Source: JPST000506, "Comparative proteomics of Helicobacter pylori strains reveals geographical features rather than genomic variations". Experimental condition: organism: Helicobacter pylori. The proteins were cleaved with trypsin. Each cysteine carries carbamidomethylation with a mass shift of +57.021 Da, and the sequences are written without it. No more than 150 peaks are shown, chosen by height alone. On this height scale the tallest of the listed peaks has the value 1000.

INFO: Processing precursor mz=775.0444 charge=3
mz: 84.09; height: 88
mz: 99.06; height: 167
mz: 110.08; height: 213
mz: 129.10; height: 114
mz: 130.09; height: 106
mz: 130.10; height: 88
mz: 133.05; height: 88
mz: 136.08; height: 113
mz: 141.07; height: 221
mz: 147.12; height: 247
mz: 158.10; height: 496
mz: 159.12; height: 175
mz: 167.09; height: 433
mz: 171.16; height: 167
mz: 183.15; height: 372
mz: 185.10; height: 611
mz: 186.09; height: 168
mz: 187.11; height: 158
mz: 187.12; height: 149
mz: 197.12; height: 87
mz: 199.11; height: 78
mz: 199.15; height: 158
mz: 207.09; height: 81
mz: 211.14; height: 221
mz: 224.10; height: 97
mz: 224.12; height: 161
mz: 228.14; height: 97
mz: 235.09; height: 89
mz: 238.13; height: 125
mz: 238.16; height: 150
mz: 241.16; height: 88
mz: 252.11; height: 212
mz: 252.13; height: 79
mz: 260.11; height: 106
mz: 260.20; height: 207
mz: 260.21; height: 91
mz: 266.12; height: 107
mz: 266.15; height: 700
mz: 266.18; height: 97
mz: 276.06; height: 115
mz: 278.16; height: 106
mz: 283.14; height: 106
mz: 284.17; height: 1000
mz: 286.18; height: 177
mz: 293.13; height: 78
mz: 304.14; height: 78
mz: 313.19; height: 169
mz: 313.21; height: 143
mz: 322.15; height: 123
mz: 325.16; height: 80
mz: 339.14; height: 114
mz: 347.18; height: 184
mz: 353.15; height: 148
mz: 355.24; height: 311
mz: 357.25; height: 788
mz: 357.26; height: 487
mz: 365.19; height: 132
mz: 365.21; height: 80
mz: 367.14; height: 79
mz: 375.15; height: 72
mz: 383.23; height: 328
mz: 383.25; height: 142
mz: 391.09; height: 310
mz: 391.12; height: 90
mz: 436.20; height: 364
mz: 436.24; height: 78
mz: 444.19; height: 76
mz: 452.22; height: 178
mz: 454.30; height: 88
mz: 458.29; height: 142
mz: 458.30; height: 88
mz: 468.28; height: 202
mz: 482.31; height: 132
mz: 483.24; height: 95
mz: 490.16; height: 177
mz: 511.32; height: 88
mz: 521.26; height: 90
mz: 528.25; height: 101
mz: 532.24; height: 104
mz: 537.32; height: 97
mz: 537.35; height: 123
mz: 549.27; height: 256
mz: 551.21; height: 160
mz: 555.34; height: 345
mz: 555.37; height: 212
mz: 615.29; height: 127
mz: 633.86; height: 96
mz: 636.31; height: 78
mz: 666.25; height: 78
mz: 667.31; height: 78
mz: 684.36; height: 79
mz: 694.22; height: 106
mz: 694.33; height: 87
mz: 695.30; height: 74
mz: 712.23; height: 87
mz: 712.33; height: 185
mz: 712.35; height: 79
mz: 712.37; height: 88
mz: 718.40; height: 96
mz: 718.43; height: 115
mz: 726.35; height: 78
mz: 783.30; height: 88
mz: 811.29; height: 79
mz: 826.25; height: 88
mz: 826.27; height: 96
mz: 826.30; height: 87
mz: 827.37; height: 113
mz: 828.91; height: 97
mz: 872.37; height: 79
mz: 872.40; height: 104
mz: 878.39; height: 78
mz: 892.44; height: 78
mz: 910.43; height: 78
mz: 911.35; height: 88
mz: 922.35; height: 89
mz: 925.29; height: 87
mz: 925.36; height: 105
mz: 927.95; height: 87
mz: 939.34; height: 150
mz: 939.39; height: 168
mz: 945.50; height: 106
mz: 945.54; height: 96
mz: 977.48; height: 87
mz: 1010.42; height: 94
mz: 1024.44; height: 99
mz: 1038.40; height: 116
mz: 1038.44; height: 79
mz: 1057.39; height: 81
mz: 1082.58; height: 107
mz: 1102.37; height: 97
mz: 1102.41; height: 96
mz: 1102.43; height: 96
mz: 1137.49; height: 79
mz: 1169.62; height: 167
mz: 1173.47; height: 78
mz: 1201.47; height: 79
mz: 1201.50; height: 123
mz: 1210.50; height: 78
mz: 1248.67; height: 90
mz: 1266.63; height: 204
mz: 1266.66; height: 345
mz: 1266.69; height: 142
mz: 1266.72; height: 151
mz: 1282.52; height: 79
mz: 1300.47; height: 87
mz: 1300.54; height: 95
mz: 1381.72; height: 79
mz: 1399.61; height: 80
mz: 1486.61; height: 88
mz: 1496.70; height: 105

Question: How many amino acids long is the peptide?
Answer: 21 residues in total.

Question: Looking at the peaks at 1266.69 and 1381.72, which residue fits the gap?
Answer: The spacing of 115.03 matches aspartate (D), whose residue mass is 115.03.

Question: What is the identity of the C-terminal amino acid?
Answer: Lysine (K)

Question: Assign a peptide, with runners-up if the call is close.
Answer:
1. NAPSVVVCDDPSHNLYPTPLK - 99%

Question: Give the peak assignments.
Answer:
357.25,y3
555.34,y5
147.12,y1
260.20,y2
452.22,b5-17
186.09,b2
1169.62,y10
353.15,b4-17
458.29,y4
1266.69,y11
537.35,y5-18
718.43,y6
129.10,y1-18
266.12,b3-17
1082.58,y9
130.09,y1-17
283.14,b3
1496.70,y13
828.91,y14^2
633.86,y11^2
945.54,y8
1248.67,y11-18
927.95,y16^2
977.48,y17^2
1137.49,b11-17
1381.72,y12
878.39,y15^2

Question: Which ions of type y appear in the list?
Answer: y1, y2, y3, y4, y5, y6, y8, y9, y10, y11, y12, y13, y14, y15, y16 and y17.